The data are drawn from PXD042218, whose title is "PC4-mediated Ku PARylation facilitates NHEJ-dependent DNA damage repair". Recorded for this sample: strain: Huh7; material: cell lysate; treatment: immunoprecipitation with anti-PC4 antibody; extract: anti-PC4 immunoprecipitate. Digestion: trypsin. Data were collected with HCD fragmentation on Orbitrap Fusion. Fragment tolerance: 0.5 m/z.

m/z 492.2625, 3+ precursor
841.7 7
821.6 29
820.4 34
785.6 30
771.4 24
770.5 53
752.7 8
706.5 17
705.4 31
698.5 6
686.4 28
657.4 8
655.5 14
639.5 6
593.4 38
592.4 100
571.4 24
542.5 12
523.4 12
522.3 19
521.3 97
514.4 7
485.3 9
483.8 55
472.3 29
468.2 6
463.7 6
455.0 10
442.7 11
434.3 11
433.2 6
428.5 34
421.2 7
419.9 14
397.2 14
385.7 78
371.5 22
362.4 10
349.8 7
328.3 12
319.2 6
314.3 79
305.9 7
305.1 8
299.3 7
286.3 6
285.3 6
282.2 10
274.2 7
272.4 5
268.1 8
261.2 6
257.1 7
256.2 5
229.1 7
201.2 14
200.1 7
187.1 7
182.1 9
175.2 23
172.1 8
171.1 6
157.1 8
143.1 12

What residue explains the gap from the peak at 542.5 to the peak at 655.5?
The peaks are 113.0 apart, matching leucine or isoleucine (L/I) with residue mass 113.1.

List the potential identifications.
RKAEGLDLASC[Carbamidomethyl]VR
Chance of being right: 99%

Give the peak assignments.
143.1 [b2^2], 175.2 [y1], 261.2 [y4^2], 274.2 [y2], 285.3 [b2], 328.3 [a3 or b6^2], 385.7 [b7^2], 434.3 [y3], 442.7 [b8^2], 485.3 [b4], 514.4 [a5], 521.3 [y4], 522.3 [y4 isotope], 542.5 [b5], 592.4 [y5], 593.4 [y5 isotope], 655.5 [b6], 705.4 [y6], 706.5 [y6 isotope], 770.5 [b7], 771.4 [b7 isotope], 820.4 [y7]

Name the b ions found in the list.
b2, b4, b5, b6, b7 and b8.

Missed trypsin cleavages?
The peptide has 2, after R1 and K2.